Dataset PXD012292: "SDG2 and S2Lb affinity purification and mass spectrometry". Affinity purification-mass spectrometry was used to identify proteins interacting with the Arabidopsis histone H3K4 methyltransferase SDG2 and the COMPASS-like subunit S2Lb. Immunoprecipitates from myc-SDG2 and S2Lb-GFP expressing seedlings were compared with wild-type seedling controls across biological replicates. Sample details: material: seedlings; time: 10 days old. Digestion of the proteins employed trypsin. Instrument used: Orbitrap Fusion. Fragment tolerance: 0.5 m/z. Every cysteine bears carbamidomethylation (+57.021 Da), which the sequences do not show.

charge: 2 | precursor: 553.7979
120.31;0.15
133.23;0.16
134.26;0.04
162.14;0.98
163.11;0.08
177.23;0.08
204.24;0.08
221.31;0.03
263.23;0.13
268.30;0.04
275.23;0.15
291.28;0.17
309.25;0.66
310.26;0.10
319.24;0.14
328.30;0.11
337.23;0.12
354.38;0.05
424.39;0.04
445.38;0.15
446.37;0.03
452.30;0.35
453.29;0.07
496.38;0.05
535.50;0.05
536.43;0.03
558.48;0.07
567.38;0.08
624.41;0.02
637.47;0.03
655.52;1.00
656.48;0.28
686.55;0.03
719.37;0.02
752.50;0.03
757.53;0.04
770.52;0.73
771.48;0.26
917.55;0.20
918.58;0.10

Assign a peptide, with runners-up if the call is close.
* (ac)-FFDPLGLAGK (0.85)

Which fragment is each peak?
120.31 -> imm(F) | 162.14 -> a1 | 204.24 -> y2 | 275.23 -> y3 | 309.25 -> a2 | 319.24 -> b2-H2O | 328.30 -> y7^2 | 337.23 -> b2 | 424.39 -> a3 | 445.38 -> y5 | 446.37 -> y5 iso1 | 452.30 -> b3 | 453.29 -> b3 iso1 | 558.48 -> y6 | 637.47 -> y7-H2O | 655.52 -> y7 | 656.48 -> y7 iso1 | 719.37 -> b6 | 752.50 -> y8-H2O | 770.52 -> y8 | 771.48 -> y8 iso1 | 917.55 -> y9 | 918.58 -> y9 iso1

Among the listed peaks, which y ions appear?
y2, y3, y5, y6, y7, y8 and y9.

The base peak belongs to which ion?
At m/z 655.52 the ion is y7, which denotes the last 7 residues (PLGLAGK), charge 1+.

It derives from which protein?
Chlorophyll a-b binding protein, chloroplastic (AN1_LOCUS1714, A0A654EA44), residues 199 to 208; it is shared, with other genes numbering 3.

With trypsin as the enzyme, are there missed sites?
No site was missed.